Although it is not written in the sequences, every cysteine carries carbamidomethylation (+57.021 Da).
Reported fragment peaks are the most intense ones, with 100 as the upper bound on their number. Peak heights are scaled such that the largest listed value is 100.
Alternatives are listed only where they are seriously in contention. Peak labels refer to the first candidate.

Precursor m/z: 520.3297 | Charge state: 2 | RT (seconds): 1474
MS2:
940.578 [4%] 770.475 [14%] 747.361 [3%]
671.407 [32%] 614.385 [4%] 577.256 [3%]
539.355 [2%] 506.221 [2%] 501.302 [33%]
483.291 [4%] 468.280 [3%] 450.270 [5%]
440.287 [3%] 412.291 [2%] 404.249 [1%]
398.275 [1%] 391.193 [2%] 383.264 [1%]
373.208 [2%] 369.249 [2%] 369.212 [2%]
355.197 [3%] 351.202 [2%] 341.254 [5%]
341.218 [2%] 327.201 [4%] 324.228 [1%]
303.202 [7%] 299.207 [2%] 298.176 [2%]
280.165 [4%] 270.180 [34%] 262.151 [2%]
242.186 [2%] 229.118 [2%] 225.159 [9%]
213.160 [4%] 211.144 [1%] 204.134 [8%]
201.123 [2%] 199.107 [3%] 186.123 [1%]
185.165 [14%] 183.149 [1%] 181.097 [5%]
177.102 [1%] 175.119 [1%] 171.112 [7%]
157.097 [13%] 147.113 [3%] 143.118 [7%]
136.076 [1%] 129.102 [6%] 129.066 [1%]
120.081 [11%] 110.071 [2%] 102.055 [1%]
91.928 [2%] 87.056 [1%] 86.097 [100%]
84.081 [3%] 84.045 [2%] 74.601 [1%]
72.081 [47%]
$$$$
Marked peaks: y1+ at 147.11, y2+ at 204.13, y3+ at 303.20, y4+ at 404.25, y5+ at 501.30, y6+ at 614.39, y7+ at 671.41, y8+ at 770.48, y10+ at 940.58, b2+ at 157.10, b3+ at 270.18, b4+ at 369.25, b6+ at 539.36, y2-H2O+ at 186.12, y5-H2O+ at 483.29, y7-H2O++ at 327.20, a2+ at 129.10, a3+ at 242.19, a4+ at 341.25, internal-GL-CO at 143.12, internal-GL at 171.11, internal-PT-H2O at 181.10, internal-LP-CO at 183.15, internal-LV-CO at 185.17, internal-PT at 199.11, internal-TV at 201.12, internal-LP at 211.14, internal-LV at 213.16, internal-PTV-H2O at 280.17, internal-PTV at 298.18, internal-PTVG at 355.20, internal-GLPT at 369.21, internal-LVGL at 383.26, immonium V at 72.08, immonium K-NH3 at 84.08, immonium L/I at 86.10
Assignment: VGLVGLPTVGK
Match confidence: firm, 99%
Mods: none
Formula: C48H86N12O13
Monoisotopic mass: 1038.6437 Da
Share of listed intensity explained: 84%
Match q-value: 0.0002
Source protein: Ribosome-binding ATPase YchF (engD, F4LVT4)
Taxon: Tepidanaerobacter acetatoxydans
Neutral mass: 1038.645 Da

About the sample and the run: Conditions of this sample: organism: SEM1b microbial consortium (Ruminiclostridium thermocellum, Coprothermobacter proteolyticus, Methanothermobacter thermautotrophicus and others); material: cells from culture; medium: spruce cellulose medium; time: 18 h. Peptides were generated by digestion with trypsin. Fragmentation by HCD; spectra measured on Q Exactive.